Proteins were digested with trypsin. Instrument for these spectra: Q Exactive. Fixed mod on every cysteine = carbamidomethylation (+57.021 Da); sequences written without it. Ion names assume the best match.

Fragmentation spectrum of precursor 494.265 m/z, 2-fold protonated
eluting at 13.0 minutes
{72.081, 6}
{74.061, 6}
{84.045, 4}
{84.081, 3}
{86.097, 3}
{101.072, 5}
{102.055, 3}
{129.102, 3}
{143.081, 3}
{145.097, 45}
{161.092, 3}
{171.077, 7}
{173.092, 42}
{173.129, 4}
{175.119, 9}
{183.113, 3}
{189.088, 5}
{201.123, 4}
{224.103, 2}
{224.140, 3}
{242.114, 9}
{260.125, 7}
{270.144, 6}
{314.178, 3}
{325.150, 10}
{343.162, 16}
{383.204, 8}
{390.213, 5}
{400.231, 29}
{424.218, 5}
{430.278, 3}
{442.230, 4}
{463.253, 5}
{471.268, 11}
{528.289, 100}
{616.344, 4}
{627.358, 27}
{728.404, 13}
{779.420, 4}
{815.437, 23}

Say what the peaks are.
72.081	imm. V
74.061	a1
145.097	a2
161.092	int ST-CO
171.077	int ST-H2O
173.092	b2
173.129	int TV-CO
175.119	y1
183.113	int TV-H2O
189.088	int ST
201.123	int TV
242.114	b3-H2O
260.125	b3
343.162	b4-H2O
383.204	y4-NH3
400.231	y4
442.230	b5-H2O
471.268	y5
528.289	y6
627.358	y7
728.404	y8
815.437	y9

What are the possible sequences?
TASTVGAPAGR
How sure: 0.99

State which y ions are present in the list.
y1, y4, y5, y6, y7, y8 and y9.

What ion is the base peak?
The m/z 528.289 peak is y6, meaning the last 6 residues (GAPAGR), charge 1+.

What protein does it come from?
Peptidase (FRAAL6598, Q0RBG5), residues 88 to 98.

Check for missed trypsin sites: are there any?
No.